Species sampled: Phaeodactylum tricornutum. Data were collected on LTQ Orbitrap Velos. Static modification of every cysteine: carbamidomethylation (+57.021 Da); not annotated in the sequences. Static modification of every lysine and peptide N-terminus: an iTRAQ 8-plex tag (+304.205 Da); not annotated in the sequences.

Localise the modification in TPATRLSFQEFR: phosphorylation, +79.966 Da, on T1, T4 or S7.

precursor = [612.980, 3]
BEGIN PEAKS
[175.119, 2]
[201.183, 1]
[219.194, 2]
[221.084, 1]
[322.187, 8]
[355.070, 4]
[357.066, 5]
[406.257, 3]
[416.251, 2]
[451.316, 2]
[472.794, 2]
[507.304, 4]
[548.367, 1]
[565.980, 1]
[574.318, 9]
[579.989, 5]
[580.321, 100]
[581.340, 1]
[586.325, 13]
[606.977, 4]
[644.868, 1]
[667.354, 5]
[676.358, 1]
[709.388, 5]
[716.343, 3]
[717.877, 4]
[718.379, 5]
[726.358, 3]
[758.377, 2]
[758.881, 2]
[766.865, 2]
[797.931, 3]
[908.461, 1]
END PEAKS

ion(s): b5²⁺ at 416.251 and b6²⁺ at 472.794 | fits: S7 | does not fit: T4. The observation of b1 at 406.257, b5²⁺ at 416.251 and y11²⁺ at 716.343 is consistent with S7 and inconsistent with T1. The site turns out to be S7: TPATRLS(ph)FQEFR.

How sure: 98%
Marked peaks: {"580.321": "precursor-H3PO4³⁺", "322.187": "y2", "709.388": "b10-H3PO4²⁺", "667.354": "y11-H3PO4²⁺", "606.977": "precursor-H2O³⁺", "507.304": "b7-H3PO4²⁺", "726.358": "y5", "716.343": "y11²⁺", "406.257": "b1", "758.881": "b10²⁺ 13C", "416.251": "b5²⁺", "175.119": "y1", "758.377": "b10²⁺", "472.794": "b6²⁺", "908.461": "y7-H3PO4", "644.868": "b9-H3PO4²⁺"}